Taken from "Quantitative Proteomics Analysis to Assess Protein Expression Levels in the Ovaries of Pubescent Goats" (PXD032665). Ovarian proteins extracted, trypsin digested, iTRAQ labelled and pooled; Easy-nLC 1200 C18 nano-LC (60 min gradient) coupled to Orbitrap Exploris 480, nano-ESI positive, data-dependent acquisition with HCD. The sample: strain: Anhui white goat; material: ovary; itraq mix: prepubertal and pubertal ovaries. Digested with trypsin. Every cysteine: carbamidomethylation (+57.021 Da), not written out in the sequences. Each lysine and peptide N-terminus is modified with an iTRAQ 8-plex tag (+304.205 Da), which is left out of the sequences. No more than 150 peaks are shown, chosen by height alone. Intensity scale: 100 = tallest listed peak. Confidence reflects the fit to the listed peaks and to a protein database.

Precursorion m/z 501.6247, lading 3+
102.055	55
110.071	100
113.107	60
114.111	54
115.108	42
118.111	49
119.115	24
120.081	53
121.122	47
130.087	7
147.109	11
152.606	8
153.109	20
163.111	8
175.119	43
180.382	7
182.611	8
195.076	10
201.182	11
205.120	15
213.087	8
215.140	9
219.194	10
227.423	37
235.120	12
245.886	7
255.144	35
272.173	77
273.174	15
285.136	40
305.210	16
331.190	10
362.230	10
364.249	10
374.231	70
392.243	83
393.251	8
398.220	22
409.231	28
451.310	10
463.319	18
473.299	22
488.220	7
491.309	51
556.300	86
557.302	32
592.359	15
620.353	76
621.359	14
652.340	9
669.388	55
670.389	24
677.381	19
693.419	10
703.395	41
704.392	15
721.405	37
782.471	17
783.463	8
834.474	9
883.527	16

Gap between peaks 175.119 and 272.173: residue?
The gap comes to 97.054. The residue that fits is proline (P), residue mass 97.053.

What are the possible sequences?
SVETLIFHPR
Conf.: 99%

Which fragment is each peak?
y1 = 175.12, y2 = 272.17, y3 = 409.23, y3++ = 205.12, y4 = 556.30, y5 = 669.39, y6 = 782.47, y7 = 883.53, b1 = 392.24, b2 = 491.31, b3 = 620.35, b4 = 721.41, b5 = 834.47, y2-NH3 = 255.14, b2-H2O = 473.30, b4-H2O = 703.40, a1 = 364.25, a2 = 463.32, a3 = 592.36, TL internal = 215.14, HP internal = 235.12, FH internal = 285.14, IFH internal = 398.22, imm. E = 102.06, imm. H = 110.07, reporter = 113.11, reporter = 114.11, reporter = 115.11, reporter = 118.11, reporter = 119.12, reporter = 121.12, y2 iso1 = 273.17, y4 iso1 = 557.30, b3 iso1 = 621.36, y5 iso1 = 670.39, b4-H2O iso1 = 704.39

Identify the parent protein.
PKD domain-containing protein (A0A8C2P142), residues 96 to 105; it is shared, with other genes numbering 3.

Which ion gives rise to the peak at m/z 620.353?
The ion b3 accounts for m/z 620.353: the first 3 residues (SVE), charge 1+.

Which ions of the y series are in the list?
y1, y2, y3, y4, y5, y6 and y7.